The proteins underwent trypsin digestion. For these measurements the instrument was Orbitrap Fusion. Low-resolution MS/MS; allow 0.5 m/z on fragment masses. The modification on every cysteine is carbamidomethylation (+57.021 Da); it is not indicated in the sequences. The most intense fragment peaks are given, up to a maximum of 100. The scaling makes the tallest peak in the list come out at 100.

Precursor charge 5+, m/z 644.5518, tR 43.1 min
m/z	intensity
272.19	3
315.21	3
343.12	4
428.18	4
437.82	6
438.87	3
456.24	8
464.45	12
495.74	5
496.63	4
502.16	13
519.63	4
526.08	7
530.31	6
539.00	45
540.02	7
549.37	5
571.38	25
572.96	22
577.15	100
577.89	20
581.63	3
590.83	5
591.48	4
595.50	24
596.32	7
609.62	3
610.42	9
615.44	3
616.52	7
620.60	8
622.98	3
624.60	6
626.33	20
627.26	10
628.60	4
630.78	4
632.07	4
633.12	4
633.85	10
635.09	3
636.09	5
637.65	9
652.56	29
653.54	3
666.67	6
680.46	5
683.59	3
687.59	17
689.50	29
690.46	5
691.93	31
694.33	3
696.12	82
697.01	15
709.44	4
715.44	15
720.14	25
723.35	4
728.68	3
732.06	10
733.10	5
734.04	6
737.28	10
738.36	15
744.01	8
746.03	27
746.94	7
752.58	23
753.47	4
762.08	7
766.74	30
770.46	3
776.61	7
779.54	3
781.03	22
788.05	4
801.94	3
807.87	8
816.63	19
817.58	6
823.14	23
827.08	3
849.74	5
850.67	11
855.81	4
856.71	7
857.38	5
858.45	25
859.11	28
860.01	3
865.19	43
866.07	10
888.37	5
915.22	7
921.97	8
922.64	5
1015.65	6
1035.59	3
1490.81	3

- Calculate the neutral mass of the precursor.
  3217.723 Da = 5 × (m/z − 1.00728).

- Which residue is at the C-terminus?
  Arginine (R)

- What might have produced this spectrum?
  VGDALTLAVGHLDDLPGALSNLSDLHAHKLR
Match confidence: 0.98

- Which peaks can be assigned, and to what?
  * 577.15 = y16 3+
* 696.12 = y12 2+
* 539.00 = y9 2+
* 865.19 = y16 2+
* 689.50 = b14 2+
* 652.56 = y11 2+ or b7-H2O
* 746.03 = b15 2+
* 858.45 = b18 2+
* 595.50 = y10 2+
* 752.58 = y13 2+
* 823.14 = b17 2+
* 816.63 = y15 2+
* 850.67 = y24 3+
* 921.97 = y17 2+ or y26 3+
* 456.24 = b5
* 915.22 = b19 2+
* 343.12 = b4
* 272.19 = b3
* 1490.81 = b15